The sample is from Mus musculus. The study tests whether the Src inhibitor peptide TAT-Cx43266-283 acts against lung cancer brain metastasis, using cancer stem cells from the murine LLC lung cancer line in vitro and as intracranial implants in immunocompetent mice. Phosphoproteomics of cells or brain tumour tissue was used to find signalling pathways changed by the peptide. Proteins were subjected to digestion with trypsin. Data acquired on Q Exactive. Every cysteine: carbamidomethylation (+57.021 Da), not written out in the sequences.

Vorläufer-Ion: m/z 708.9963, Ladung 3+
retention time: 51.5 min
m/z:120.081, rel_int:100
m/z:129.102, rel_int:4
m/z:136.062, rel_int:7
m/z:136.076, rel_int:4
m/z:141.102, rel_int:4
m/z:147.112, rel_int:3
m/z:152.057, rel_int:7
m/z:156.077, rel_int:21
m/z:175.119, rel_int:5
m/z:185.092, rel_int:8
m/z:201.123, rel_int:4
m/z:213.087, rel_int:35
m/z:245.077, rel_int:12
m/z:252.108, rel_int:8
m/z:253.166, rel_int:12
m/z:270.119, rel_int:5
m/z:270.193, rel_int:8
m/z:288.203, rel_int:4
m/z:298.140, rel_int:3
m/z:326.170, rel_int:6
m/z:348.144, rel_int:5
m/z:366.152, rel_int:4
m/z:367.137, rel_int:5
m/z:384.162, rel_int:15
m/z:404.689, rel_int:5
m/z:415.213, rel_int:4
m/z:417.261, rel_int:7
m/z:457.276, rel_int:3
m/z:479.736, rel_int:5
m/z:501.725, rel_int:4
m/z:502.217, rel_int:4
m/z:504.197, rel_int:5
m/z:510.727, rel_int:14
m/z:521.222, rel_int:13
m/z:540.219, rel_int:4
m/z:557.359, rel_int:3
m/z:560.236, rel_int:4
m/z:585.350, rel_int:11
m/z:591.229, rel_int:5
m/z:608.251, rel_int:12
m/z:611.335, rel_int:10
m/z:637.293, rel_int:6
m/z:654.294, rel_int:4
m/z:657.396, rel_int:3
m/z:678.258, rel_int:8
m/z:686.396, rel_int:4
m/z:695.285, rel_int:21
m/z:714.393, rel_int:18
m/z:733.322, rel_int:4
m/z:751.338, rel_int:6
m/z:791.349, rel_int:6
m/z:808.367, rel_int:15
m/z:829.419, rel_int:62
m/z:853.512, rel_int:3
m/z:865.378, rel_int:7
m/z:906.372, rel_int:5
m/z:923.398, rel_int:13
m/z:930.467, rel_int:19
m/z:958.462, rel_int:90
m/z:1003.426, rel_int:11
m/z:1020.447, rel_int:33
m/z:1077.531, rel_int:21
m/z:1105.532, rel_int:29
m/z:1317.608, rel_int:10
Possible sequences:
  LRFPAEDEFPDLSSHNNH, confident
Formula: C93H133N27O31
Precursor mass error: +0.5 ppm
Intensity explained: 89%
Cleavages seen: 15 of 17
Protein match: Creatine kinase B-type (Ckb, Q04447)
Protein positions: 12-29
Taxon: Mus musculus
Order taken from the database: L1-R2, P4-A5
Identified fragments: 120.081 is Imm-F, 156.077 is y1, 185.092 is internal PD-CO, 201.123 is internal LS, 213.087 is internal PD, 245.077 is internal ED, 252.108 is y2-H2O, 253.166 is b2-NH3, 270.119 is y2, 270.193 is b2, 298.140 is internal PAE, 326.170 is internal PDL, 348.144 is y6^2, 366.152 is y3-H2O, 367.137 is y3-NH3, 384.162 is y3, 404.689 is y7^2, 415.213 is b7^2, 417.261 is b3, 479.736 is b8^2, 501.725 is y9-H2O^2, 502.217 is y9-NH3^2, 504.197 is y4-NH3, 510.727 is y9^2, 521.222 is y4, 585.350 is b5, 591.229 is y5-NH3, 608.251 is y5, 637.293 is internal PDLSSH, 678.258 is y6-NH3, 686.396 is a6, 695.285 is y6, 714.393 is b6, 791.349 is y7-NH3, 808.367 is y7, 829.419 is b7, 906.372 is y8-NH3, 923.398 is y8, 930.467 is a8, 958.462 is b8, 1003.426 is y9-NH3, 1020.447 is y9, 1077.531 is a9, 1105.532 is b9, 1317.608 is b11